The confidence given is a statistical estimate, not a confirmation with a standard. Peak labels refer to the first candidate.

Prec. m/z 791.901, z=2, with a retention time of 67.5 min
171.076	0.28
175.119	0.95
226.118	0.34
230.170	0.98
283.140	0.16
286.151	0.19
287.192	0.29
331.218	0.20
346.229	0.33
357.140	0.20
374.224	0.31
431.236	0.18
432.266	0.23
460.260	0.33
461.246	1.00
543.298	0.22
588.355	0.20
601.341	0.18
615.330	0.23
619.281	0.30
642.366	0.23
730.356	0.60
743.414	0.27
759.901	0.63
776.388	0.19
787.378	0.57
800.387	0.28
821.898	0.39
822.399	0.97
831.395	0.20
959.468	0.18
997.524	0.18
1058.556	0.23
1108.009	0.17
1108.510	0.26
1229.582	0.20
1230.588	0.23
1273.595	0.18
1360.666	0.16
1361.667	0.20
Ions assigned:
- y1, 175.12
- y4, 461.25
- y7, 776.39
- b1, 331.22
- b2, 460.26
- y2-NH3, 286.15
- b3-CH4SO, 543.30
- b4-CH4SO, 642.37
- b5-CH4SO, 743.41
- b8-CH4SO, 1058.56
- a2, 432.27
- precursor-CH4SO++, 759.90
- intact tag, 230.17
Likeliest peptide: [TMT6plex]-TEM[Oxidation]VTISDASQR
Est. probability: 0.90
Elemental formula: C61[13C]4H112N17[15N]O25S
Bond coverage: 5 of 11
Order not fixed by the main ion series: M3-T5, I6-D8, A9-Q11

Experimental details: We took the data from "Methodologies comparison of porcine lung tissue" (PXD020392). The sample was prepared from Sus scrofa domesticus. Recorded for this sample: material: lung tissue; tmt mix: control and hydrogen sulfide inhalation lung samples; fraction: fraction 4. The enzyme used for digestion was trypsin. Which instrument and fragmentation? Orbitrap Fusion Lumos and HCD.